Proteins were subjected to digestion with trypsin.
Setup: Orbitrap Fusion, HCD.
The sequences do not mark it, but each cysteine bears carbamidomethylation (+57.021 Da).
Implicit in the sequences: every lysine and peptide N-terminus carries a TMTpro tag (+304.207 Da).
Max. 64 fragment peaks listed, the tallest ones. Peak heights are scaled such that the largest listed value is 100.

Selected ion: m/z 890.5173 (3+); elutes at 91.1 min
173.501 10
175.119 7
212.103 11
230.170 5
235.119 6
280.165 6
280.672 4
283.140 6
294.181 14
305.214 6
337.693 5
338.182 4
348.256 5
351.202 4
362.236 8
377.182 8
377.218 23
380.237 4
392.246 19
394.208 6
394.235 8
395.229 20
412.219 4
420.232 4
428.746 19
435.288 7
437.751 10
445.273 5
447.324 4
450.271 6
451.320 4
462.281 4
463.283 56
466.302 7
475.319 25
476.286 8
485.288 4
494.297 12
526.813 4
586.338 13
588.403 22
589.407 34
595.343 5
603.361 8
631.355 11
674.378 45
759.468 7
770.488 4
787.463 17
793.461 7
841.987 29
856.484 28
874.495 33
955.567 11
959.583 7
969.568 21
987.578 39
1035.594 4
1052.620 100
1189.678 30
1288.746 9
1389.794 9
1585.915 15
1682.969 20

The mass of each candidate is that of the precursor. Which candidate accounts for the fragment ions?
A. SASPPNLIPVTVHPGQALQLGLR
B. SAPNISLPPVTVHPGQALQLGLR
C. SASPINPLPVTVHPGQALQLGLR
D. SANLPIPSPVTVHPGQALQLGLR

Select B (SAPNISLPPVTVHPGQALQLGLR). Per candidate, the matched b and y ions number 13 for A, 19 for B, 14 for C and 14 for D.

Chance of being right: 99%
Interpreted peaks:
ion	m/z
y10	1052.620
b2	463.283
b4	674.378
b7	987.578
b6	874.495
y11	1189.678
y16²⁺	841.987
b6-H2O	856.484
b7-H2O	969.568
y16	1682.969
SLPP internal	395.229
b1	392.246
b5	787.463
y15	1585.915
PPV internal	294.181
PPVTV internal	494.297
PPVTVH internal	631.355
y9	955.567
PN internal	212.103
y13	1389.794
y12	1288.746
a7	959.583
y1	175.119
a5	759.468
a2	435.288
y15²⁺	793.461
HP internal	235.119
tag ion	305.214
APN internal	283.140
y11²⁺	595.343
b2-H2O	445.273
y10-NH3	1035.594
y7	770.488
PNIS internal	412.219
y10²⁺	526.813
TVH internal	338.182